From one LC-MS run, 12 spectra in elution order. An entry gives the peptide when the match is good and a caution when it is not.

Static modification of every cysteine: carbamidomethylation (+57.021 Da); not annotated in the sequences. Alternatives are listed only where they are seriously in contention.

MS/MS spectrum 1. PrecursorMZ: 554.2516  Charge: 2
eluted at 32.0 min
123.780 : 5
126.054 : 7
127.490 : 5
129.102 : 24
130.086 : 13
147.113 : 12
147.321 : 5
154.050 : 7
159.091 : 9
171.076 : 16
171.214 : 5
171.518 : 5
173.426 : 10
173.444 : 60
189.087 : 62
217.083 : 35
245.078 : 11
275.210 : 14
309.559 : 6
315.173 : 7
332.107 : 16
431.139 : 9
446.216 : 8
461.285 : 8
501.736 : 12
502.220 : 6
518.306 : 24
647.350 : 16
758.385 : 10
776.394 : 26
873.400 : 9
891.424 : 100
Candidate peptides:
1) SEDEEGWKK - 99%
Annotation:
129.102	y1-H2O
130.086	y1-NH3
147.113	y1
159.091	imm(W)
189.087	a2
217.083	b2
245.078	internal-ED
275.210	y2
315.173	y5-H2O++
332.107	b3
431.139	internal-DEEG
446.216	y7++
461.285	y3
501.736	y8-H2O++
502.220	y8-NH3++
518.306	y4
647.350	y5
758.385	y6-H2O
776.394	y6
873.400	y7-H2O
891.424	y7

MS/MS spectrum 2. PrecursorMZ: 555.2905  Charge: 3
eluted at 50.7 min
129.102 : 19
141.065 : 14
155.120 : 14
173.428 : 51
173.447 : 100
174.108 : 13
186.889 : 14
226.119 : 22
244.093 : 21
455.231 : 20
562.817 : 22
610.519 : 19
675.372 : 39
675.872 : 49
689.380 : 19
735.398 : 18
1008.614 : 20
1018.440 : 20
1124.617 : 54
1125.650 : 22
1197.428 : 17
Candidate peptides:
1) ADGAPQPLRPEHFTK - 60%
Annotation:
129.102	y1-H2O
226.119	internal-GAP
244.093	b3
562.817	y9++
675.372	y11++
675.872	y11++ isotope
1124.617	y9

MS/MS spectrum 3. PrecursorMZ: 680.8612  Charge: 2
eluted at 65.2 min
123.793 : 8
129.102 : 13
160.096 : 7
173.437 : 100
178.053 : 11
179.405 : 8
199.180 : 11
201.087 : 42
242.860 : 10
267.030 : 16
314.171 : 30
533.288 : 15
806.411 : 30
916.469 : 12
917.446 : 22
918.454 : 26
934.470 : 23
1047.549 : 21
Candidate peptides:
1) EALIQCLKEEK - 99%
Annotation:
129.102	y1-H2O
201.087	b2
314.171	b3
533.288	y4
806.411	y6
916.469	y7-H2O
917.446	y7-NH3
934.470	y7
1047.549	y8

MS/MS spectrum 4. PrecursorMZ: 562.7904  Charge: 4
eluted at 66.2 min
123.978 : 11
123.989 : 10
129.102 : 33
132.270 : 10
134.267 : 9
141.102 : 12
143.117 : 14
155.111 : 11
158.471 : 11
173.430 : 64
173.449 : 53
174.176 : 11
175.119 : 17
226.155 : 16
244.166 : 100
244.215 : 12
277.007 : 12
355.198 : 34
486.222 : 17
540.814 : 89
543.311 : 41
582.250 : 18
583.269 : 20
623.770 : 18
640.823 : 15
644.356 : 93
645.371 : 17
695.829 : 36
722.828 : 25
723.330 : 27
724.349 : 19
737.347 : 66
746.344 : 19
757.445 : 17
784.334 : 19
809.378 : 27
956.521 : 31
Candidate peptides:
1) KVHFDTQDHGPQTITGLEPK - 90%
Annotation:
129.102	y1-H2O
226.155	y2-H2O
244.166	y2
355.198	y3-H2O
543.311	y5
583.269	b10++
644.356	y6
695.829	b12++
737.347	b13-H2O++
746.344	b13++
757.445	y7

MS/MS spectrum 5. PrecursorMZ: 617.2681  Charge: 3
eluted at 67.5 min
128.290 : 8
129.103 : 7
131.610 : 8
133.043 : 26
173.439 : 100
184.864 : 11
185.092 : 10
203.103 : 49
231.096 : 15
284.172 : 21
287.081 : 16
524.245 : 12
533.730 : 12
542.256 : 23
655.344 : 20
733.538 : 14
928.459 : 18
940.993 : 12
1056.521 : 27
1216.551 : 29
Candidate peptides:
1) TEGSCVCGACLLEEHK - 90%
Annotation:
129.103	y1-H2O
133.043	imm(C(cam))
203.103	a2
231.096	b2
284.172	y2
524.245	y4-H2O
542.256	y4
655.344	y5
928.459	y7
1056.521	y9
1216.551	y10

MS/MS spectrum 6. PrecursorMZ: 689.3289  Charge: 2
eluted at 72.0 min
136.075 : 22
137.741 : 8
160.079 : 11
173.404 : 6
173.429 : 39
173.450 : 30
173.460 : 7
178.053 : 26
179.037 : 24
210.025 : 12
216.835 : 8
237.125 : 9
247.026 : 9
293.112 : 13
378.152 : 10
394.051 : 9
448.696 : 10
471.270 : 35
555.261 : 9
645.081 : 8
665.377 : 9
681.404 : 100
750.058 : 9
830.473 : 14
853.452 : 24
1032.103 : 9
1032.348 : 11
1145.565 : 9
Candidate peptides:
1) MTYEGDPIPAQR - 90%
Annotation:
136.075	imm(Y)
293.112	internal-YE
378.152	b3-H2O
471.270	y4
681.404	y6
853.452	y8
1145.565	y10

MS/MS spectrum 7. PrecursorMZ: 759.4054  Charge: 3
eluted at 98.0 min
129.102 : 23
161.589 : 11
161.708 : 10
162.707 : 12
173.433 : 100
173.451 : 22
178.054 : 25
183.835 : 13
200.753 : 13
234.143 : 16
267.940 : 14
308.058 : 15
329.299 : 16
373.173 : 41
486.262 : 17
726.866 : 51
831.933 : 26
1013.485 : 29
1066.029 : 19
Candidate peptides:
1) DSLGLKPLPAATVGHWAAEQSK - 90%
Annotation:
129.102	y1-H2O
234.143	y2
373.173	b4
486.262	b5
726.866	y14++
831.933	y16++
1013.485	y9

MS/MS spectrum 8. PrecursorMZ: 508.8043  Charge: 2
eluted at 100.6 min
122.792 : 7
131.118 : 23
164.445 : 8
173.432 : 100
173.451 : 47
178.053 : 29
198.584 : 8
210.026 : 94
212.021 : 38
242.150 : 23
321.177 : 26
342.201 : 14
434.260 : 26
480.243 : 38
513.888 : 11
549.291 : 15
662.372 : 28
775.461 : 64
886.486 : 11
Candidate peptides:
1) LQLLDISSK - 99%
Annotation:
242.150	b2
321.177	y3
342.201	internal-LLD
434.260	y4
549.291	y5
662.372	y6
775.461	y7
886.486	y8-NH3

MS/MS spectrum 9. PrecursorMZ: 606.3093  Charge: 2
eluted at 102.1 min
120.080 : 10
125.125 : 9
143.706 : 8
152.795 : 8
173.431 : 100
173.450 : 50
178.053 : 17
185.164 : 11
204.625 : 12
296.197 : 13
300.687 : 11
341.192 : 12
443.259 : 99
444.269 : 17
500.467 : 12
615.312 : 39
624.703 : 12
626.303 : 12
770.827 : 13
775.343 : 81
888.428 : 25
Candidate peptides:
1) [Gln->pyro-Glu]-QIVICGDPQAK - 90%
Annotation:
296.197	a3
443.259	y4
615.312	y6
775.343	y7
888.428	y8

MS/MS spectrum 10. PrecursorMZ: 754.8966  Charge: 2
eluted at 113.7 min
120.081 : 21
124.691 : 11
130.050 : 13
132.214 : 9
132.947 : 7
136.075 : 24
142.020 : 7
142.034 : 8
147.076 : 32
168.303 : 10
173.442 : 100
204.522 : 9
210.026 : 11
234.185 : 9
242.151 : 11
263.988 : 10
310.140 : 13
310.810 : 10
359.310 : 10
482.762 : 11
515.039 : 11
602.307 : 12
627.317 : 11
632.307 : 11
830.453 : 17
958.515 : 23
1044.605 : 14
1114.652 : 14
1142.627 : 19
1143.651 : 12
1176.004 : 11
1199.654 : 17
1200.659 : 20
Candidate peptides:
1) NRYPSVLQLAGYQ - 90%
Annotation:
130.050	y1-NH3
136.075	imm(Y)
147.076	y1
242.151	internal-LAG
310.140	y2
830.453	b7
958.515	b8
1142.627	b10
1199.654	b11
1200.659	b11 isotope

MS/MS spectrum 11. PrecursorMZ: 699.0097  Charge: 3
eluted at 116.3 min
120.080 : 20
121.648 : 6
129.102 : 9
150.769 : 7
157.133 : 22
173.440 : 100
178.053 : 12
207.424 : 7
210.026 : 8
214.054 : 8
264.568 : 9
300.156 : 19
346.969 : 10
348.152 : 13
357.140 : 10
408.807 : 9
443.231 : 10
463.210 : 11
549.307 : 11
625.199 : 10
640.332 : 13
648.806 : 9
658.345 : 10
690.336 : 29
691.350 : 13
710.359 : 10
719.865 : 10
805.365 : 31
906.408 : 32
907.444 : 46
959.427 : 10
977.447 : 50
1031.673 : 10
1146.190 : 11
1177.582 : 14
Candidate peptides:
1) ALDATSVPYSIATDNLQCR - 90%
Annotation:
157.133	a2
300.156	b3
463.210	y3
640.332	b7-H2O
658.345	b7
690.336	y5
805.365	y6
906.408	y7
959.427	y8-H2O
977.447	y8
1177.582	y10

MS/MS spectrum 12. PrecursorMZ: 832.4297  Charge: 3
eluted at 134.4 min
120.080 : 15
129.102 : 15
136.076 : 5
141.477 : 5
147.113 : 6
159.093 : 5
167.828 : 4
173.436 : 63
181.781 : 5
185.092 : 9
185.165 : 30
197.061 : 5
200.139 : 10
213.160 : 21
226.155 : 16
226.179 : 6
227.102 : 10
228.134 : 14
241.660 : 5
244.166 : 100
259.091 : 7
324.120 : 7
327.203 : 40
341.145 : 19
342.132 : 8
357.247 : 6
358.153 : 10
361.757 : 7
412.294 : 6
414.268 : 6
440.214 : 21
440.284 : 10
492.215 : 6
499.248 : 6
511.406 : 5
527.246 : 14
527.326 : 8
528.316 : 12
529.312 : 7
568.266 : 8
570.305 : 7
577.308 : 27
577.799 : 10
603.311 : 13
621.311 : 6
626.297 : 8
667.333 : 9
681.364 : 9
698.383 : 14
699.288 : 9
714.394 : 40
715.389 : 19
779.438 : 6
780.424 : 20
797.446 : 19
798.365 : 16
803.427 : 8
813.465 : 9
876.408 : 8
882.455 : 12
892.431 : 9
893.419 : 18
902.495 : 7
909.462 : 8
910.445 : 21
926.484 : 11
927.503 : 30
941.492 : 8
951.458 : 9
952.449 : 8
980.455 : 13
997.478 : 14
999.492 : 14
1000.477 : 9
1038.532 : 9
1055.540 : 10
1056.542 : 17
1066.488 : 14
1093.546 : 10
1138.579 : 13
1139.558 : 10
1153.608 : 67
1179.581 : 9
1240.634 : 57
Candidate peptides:
1) VLNLSNGVEETVSPENVWNGIPK - 99%
Annotation:
129.102	y1-H2O
147.113	y1
159.093	imm(W)
185.092	internal-SP
185.165	a2
200.139	internal-LN-CO
213.160	b2
226.155	y2-H2O
227.102	internal-PE
228.134	internal-LN
244.166	y2
259.091	internal-EE
327.203	b3
341.145	internal-PEN
357.247	y3
358.153	internal-WNG
412.294	a4
414.268	y4
440.214	internal-PENV
440.284	b4
527.326	b5
528.316	y5
577.308	y10++
626.297	internal-PENVW
681.364	b7-NH3
698.383	b7
714.394	y6
779.438	b8-H2O
780.424	b8-NH3
797.446	b8
813.465	y7
909.462	b9-NH3
926.484	b9
927.503	y8
1038.532	y9-H2O
1055.540	b10
1056.542	y9
1138.579	b11-H2O
1139.558	b11-NH3
1153.608	y10
1240.634	y11

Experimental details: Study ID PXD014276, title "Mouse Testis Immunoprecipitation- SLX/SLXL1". Sample origin: Mus musculus. Immunoprecipitation of SLX/SLXL1 from mouse testis lysate followed by mass spectrometry. Testes from wild type, Slx knockout, Slxl1 knockout and double knockout males were compared to identify interacting proteins. Recorded for this sample: material: testis lysate; treatment: SLX/SLXL1 antibody immunoprecipitation. Proteins were proteolysed with trypsin. Note that fragmentation was by HCD.